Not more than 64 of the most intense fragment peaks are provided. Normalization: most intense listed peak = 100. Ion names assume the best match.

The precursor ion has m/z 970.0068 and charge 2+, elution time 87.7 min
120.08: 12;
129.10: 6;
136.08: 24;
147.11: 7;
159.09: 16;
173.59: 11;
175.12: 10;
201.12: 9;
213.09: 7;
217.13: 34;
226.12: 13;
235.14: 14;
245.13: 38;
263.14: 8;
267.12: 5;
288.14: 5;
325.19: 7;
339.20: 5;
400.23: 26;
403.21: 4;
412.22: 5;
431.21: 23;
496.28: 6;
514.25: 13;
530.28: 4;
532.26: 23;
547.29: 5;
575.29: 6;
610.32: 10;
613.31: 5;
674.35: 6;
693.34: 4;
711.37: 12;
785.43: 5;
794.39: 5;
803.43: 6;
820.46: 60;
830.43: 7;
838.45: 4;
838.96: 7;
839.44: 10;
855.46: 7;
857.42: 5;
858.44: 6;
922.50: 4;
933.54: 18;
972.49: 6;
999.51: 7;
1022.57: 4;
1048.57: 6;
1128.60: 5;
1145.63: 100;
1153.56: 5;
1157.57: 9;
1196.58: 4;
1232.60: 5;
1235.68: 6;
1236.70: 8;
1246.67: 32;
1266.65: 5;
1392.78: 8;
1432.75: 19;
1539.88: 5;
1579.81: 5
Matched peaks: 1145.63 -> y10+ | 820.46 -> y7+ | 245.13 -> b2-H2O+ | 1246.67 -> y11+ | 136.08 -> imm(Y) | 431.21 -> internal-PFW | 532.26 -> internal-PFWT | 1432.75 -> y12+ | 933.54 -> y8+ | 159.09 -> imm(W) | 235.14 -> a2+ | 120.08 -> imm(F) | 610.32 -> y5+ | 263.14 -> b2+ | 147.11 -> y1+ | 213.09 -> internal-PD | 325.19 -> internal-PLN | 830.43 -> y14-NH3++ | 129.10 -> y1-H2O+ | 1048.57 -> y9+ | 496.28 -> y4+ | 575.29 -> internal-PLNSY | 674.35 -> internal-PLNSYV | 803.43 -> y7-NH3+ | 412.22 -> internal-PLNS | 288.14 -> internal-WT | 794.39 -> b6+ | 1128.60 -> y10-NH3+ | 1579.81 -> y13+ | 693.34 -> b5+
Ranking: {"VYPFWTPDIPLNSYVK": 0.99}
Molecular formula: C96H135N19O24
Precursor error: +3.3 ppm
Matched intensity: 64%
Order not fixed by the main ion series: V1-Y2, P10-L11, S13-V15

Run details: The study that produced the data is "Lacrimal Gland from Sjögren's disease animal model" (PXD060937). The sample material stems from Mus musculus. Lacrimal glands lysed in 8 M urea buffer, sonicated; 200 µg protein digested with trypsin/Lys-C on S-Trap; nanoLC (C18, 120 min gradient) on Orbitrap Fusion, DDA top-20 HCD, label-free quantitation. Experimental condition: material: lacrimal gland; strain: NOR/LtJ (NOD-derived); health: Sjögren's disease model (dry eye); time: 38 weeks of age; extract: urea lysate, S-Trap tryptic digest. The proteins were cleaved with trypsin. Spectra were recorded on Orbitrap Fusion ETD using HCD fragmentation.